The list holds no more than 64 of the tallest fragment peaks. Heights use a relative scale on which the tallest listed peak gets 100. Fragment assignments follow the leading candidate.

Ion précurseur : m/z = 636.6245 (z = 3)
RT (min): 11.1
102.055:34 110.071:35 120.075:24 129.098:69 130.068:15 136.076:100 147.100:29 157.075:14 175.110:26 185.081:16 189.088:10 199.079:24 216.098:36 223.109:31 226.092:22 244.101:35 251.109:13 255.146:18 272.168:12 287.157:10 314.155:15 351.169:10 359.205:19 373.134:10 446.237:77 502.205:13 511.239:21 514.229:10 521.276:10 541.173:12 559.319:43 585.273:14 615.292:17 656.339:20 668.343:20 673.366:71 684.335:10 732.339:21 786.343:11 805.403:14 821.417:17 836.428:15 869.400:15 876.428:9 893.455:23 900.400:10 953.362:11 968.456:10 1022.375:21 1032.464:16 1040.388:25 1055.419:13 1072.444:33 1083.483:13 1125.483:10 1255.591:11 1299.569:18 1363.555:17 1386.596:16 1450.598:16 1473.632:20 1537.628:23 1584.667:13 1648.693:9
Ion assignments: y2 272.168 | y3 359.205 | y4 446.237 | y5 559.319 | y6 673.366 | y7 836.428 | y8 893.455 | b4 502.205 | b5 615.292 | b7 786.343 | b8 900.400 | b10 1072.444 | y2-17 255.146 | y6-17 656.339 | y8-17 876.428 | b10-17 1055.419 | a2 223.109 | H immonium 110.071 | Y immonium 136.076
Rank 1: SYNHLGNNDGYNLSSPR
Estimated probability: 99%
PTMs: none | Elemental formula: C80H118N26O29 | Monoisotopic mass: 1906.8558 Da | Explained intensity: 41% | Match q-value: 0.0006 | Observed mass: 1906.852 Da

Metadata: The proteins were cleaved with trypsin.